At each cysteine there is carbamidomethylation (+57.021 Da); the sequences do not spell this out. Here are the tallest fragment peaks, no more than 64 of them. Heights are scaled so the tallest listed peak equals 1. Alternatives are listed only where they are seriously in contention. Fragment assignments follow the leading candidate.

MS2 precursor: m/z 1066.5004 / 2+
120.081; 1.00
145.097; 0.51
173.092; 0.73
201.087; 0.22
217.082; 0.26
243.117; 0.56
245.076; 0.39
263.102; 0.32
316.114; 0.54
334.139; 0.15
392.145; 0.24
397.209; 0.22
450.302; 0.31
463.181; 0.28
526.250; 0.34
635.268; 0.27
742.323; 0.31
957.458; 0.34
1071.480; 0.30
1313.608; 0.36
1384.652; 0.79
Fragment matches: y3 at 397.209; y4 at 526.250; y6 at 742.323; y9 at 1071.480; y11 at 1313.608; y12 at 1384.652; b2 at 173.092; b6 at 635.268; a2 at 145.097; internal-EA at 201.087; internal-DT at 217.082; internal-DE at 245.076; internal-FD at 263.102; internal-DEA at 316.114; internal-AFD at 334.139; internal-FDE at 392.145; internal-AFDE at 463.181; F immonium at 120.081
Matches:
  TAFDEAIAELDTLSEESYK (0.90)
Modified residues: none | Elemental formula: C93H142N20O37 | Theoretical neutral mass: 2130.9845 Da | Share of listed intensity explained: 86% | Protein match: Tyrosine 3-monooxygenase/tryptophan 5-monooxygenase activation protein zeta (YWHAZ, A0A9L0SRR1) | Location: 205-223 | Observed mass: 2130.986 Da | Residues the ladder does not order: T1-A2, F3-A6, E9-L10, D11-L13, S14-E15, S17-K19

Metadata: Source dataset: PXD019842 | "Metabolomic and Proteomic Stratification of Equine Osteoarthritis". The sample was taken from Equus caballus. Protease: trypsin. The data come from Q Exactive.